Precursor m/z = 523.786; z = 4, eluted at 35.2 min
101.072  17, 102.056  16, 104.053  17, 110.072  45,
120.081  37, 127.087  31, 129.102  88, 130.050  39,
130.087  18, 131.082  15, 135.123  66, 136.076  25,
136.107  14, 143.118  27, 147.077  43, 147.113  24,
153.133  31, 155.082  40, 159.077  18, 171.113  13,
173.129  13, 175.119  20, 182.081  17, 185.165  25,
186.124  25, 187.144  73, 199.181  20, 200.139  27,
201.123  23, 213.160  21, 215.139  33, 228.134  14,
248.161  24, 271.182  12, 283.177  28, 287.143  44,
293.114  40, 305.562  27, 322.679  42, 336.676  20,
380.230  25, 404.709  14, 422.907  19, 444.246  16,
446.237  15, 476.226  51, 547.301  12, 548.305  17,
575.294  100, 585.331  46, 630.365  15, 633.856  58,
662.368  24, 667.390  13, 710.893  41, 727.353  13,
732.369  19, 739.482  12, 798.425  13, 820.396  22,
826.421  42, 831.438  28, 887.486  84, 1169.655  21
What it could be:
1. VDRFGPPGPPGKPEISNVTK (90%)
Modifications: none | Molecular formula: C94H150N26O28 | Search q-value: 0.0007 | Precursor neutral mass: 2091.115 Da
Ion assignments:
102.056,imm. E
120.081,imm. F
129.102,y1-H2O+
130.087,y1-NH3+
147.113,y1+
248.161,y2+
283.177,int(PGK)
336.676,b6++
380.230,int(PPGK)
404.709,b8-H2O++
422.907,y12+++
444.246,y8++
446.237,int(PPGPP)
476.226,int(DRFG)
547.301,a5+
548.305,y5+
575.294,b5+
585.331,y11++
633.856,y12++
662.368,y13++
710.893,y14++
798.425,a8+
826.421,b8+
887.486,y8+
1169.655,y11+

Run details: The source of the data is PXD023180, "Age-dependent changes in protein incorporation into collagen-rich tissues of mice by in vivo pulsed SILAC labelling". The sample was prepared from Mus musculus. Male mice were fed a heavy-lysine SILAC diet for 3-week pulses at different ages (weaning to 7 weeks, with or without a 3-week light chase; 12–15 weeks; 42–45 weeks). The study measured new protein incorporation into cartilage, bone, skin and plasma to follow proteome turnover during skeletal growth and ageing. The protease used was trypsin. MS/MS fragmentation: HCD.